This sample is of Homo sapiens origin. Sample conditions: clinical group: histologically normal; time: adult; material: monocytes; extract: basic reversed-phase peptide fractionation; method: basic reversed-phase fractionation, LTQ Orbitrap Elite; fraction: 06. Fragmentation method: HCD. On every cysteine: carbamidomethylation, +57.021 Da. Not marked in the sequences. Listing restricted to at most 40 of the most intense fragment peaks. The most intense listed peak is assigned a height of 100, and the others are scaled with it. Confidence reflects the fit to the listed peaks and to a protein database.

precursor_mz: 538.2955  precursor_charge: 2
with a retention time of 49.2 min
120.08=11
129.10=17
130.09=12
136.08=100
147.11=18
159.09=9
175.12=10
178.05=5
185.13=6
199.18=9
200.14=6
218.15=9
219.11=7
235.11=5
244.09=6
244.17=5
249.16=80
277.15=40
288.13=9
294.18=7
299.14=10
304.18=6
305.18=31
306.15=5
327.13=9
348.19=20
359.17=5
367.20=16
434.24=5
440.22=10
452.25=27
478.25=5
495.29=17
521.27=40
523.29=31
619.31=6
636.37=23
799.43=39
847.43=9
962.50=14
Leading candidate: IYYLAFSAK 0.99
Mods: none
Chemical formula: C54H78N10O13
Theoretical neutral mass: 1074.5750 Da
Explained intensity: 78%
Cleavages seen: 8 of 8
Protein: Translocon-associated protein subunit delta (SSR4, P51571)
Protein's organism: Homo sapiens
Observed mass: 1074.576 Da
Fragment assignments:
- 120.08: imm F
- 129.10: y1-H2O
- 130.09: y1-NH3
- 136.08: imm Y
- 147.11: y1
- 185.13: internal LA
- 200.14: y2-H2O
- 218.15: y2
- 219.11: internal AF
- 235.11: internal FS
- 249.16: a2
- 277.15: b2
- 288.13: internal AFS-H2O
- 299.14: internal YY-CO
- 305.18: y3
- 306.15: internal AFS
- 327.13: internal YY
- 348.19: internal YLA
- 434.24: y4-H2O
- 440.22: b3
- 452.25: y4
- 523.29: y5
- 636.37: y6
- 799.43: y7
- 962.50: y8